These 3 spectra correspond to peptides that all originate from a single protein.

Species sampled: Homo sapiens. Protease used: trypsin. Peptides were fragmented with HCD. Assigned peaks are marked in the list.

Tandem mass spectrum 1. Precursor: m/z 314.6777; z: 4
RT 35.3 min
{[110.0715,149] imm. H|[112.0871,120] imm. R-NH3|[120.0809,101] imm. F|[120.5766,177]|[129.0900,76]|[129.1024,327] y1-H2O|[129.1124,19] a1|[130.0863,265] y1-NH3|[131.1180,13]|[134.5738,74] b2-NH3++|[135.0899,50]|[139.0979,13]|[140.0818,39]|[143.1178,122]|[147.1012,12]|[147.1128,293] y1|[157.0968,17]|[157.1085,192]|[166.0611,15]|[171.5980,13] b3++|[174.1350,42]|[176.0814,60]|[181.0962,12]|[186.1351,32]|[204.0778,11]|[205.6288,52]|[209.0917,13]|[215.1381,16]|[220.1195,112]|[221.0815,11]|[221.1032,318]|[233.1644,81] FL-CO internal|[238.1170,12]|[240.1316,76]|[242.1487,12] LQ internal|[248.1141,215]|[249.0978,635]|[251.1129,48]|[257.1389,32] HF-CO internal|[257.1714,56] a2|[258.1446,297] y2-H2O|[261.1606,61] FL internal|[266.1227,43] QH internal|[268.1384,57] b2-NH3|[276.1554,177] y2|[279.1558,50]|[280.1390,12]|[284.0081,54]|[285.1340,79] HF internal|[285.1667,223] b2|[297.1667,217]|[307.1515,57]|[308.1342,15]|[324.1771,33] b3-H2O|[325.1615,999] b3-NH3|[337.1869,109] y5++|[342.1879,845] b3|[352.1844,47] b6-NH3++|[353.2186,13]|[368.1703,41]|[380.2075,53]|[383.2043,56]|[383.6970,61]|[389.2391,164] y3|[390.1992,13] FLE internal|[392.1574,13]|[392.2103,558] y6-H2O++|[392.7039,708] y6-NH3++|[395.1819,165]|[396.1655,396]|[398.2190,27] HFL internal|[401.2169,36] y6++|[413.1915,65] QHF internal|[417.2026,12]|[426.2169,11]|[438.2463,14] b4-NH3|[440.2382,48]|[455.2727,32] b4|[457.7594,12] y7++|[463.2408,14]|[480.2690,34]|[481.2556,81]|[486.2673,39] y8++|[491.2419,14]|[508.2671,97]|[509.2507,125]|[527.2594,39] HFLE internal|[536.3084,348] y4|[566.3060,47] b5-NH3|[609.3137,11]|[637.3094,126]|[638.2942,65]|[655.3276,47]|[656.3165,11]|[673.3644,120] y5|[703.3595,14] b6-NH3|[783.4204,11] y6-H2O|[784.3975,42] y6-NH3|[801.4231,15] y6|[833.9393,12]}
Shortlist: {"RQGLQHFLEK": 0.99}

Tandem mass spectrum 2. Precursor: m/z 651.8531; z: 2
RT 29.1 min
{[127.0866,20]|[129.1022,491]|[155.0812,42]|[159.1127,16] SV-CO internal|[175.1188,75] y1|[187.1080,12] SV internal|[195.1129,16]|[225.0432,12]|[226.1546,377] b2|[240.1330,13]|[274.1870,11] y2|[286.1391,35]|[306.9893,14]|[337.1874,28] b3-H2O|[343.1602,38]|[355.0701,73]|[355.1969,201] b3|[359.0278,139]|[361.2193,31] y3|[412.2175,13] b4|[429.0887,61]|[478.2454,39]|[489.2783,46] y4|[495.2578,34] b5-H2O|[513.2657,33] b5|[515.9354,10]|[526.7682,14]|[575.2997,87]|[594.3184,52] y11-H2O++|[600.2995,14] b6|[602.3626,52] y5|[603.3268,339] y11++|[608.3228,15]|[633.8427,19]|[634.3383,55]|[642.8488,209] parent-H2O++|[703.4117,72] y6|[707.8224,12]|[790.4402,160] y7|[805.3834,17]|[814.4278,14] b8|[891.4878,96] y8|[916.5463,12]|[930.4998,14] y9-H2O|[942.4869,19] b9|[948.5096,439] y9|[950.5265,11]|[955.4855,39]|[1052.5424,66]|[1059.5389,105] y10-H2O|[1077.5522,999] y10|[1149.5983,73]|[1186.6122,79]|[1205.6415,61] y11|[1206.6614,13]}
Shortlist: {"PKEGTSTLQSVR": 0.99}

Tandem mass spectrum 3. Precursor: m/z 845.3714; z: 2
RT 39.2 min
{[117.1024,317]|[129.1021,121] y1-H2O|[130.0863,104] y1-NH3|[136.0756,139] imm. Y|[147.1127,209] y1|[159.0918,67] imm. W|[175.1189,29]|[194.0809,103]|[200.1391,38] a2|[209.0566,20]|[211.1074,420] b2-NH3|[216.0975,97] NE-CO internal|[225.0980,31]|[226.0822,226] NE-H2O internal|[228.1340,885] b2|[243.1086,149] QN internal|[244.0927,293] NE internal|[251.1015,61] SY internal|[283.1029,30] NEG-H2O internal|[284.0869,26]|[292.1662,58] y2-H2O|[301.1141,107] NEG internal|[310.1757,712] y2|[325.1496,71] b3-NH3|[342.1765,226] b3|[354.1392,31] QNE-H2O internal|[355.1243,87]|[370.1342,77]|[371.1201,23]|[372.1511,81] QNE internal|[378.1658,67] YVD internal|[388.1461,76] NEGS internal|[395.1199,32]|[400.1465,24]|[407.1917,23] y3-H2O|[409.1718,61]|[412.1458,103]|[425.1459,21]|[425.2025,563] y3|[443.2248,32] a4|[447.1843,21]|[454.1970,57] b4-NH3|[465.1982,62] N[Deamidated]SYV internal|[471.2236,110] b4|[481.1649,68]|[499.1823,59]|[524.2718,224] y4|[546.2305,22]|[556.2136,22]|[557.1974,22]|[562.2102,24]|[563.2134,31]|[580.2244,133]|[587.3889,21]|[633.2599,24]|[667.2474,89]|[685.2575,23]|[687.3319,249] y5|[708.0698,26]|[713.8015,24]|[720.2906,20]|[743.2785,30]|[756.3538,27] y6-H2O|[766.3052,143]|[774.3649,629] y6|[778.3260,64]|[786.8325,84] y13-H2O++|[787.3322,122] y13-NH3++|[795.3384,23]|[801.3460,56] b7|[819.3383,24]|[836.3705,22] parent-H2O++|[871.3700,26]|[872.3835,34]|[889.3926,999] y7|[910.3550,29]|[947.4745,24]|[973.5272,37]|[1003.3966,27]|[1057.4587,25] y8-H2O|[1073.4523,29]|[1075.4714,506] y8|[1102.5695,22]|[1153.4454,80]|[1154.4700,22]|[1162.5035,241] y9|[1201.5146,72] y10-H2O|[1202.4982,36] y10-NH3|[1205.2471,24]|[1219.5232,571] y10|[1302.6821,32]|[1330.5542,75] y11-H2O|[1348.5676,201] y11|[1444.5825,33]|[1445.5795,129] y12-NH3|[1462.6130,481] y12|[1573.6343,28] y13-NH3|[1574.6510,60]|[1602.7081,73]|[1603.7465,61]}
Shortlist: {"VQNEGSWN[Deamidated]SYVDYK": 0.99}

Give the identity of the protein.
Sorting nexin-11 (SNX11, Q9Y5W9).

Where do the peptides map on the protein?
VQNEGSWNSYVDYK (26-39), RQGLQHFLEK (100-109), PKEGTSTLQSVR (237-248).

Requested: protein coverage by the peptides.
Coverage by residue: 36 of 270 (13%).